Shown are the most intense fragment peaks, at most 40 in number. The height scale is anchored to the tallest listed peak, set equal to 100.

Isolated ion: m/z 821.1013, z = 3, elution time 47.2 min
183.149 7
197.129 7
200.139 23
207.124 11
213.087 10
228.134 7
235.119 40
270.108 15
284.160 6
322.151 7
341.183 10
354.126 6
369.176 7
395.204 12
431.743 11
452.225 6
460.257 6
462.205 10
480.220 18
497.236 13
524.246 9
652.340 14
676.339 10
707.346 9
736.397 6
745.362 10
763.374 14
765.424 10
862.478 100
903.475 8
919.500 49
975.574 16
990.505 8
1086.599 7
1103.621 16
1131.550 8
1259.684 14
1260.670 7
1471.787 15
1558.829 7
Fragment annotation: y3 +YGR at 395.204; y4 +E at 524.246; y5 +K at 652.340; y6 +L at 765.424; y7 +P at 862.478; y7^2+ at 431.743; y9 +QI at 1103.621; y13 at 1471.787; y13^2+ at 736.397; y14 +S at 1558.829; b2 +(+57.02)-GI at 228.134; b7 at 707.346; b9 +PV at 903.475; b10 +S at 990.505; y9-NH3 at 1086.599; a2 at 200.139; int. PV at 197.129; int. PH-CO at 207.124; int. PD at 213.087; int. PH at 235.119; int. PDG at 270.108; int. SPV at 284.160; int. PHS at 322.151; int. PDGV at 369.176; int. PHSAS at 480.220; int. PDGVQ at 497.236
Hits:
1. (+57.02)-GIPHSASPVSPDGVQIPLKEYGR [about even, 60%]
2. GIPH(+57.02)SASPVSPDGVQIPLKEYGR [less likely, 5%]
3. something unlisted [less likely, 35%]
The peaks do not settle the modification site.
Neutral mass: 2460.282 Da

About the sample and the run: Sample from Homo sapiens. Proteins were digested with trypsin. How were the spectra acquired? On Q Exactive, using HCD.